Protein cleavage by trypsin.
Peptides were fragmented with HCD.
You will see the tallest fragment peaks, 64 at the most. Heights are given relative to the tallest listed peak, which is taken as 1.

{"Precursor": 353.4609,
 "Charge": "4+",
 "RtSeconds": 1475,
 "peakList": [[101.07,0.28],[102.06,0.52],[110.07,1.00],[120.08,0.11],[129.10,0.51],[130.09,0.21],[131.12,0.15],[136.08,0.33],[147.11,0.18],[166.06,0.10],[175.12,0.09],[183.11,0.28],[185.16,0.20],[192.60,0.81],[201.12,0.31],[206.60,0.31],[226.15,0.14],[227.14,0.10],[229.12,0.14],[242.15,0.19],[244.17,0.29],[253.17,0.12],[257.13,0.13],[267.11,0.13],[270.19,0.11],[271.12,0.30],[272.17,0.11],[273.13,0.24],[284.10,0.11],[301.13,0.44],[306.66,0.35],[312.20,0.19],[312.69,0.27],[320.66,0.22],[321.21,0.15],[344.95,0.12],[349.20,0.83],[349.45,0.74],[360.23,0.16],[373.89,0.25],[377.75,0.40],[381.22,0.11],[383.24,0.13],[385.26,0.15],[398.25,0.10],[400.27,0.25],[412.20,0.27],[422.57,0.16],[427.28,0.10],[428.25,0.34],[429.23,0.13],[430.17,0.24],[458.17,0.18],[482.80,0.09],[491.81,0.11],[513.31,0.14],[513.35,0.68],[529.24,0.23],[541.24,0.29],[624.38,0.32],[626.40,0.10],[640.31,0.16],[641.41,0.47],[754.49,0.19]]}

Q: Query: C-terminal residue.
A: The residue is lysine (K).

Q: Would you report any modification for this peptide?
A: No.

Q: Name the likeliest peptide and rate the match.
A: KYHEVLQLRPK, probability 0.99

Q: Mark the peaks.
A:
* 101.07 = immonium Q
* 102.06 = immonium E
* 110.07 = immonium H
* 129.10 = y1-H2O
* 130.09 = y1-NH3
* 136.08 = immonium Y
* 147.11 = y1
* 201.12 = internal-EV-CO
* 206.60 = b3-NH3++
* 226.15 = y2-H2O
* 227.14 = y2-NH3
* 229.12 = internal-EV
* 242.15 = internal-LQ
* 244.17 = y2
* 267.11 = internal-HE
* 270.19 = internal-LR
* 271.12 = b4-NH3++
* 273.13 = internal-YH-CO
* 301.13 = internal-YH
* 312.69 = y5-NH3++
* 320.66 = b5-NH3++
* 321.21 = y5++
* 349.20 = precursor-NH3++++
* 349.45 = precursor-NH3++++ M+1
* 373.89 = y9+++
* 377.75 = y6++
* 383.24 = y3-NH3
* 398.25 = internal-QLR
* 400.27 = y3
* 412.20 = b3-NH3
* 427.28 = y7++
* 428.25 = y10+++
* 429.23 = b3
* 430.17 = internal-YHE
* 482.80 = y8-H2O++
* 491.81 = y8++
* 513.35 = y4
* 529.24 = internal-YHEV
* 541.24 = b4-NH3
* 624.38 = y5-NH3
* 640.31 = b5-NH3
* 641.41 = y5
* 754.49 = y6

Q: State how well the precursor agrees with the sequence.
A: Calculated m/z 353.4609 implies an error of +0.1 ppm.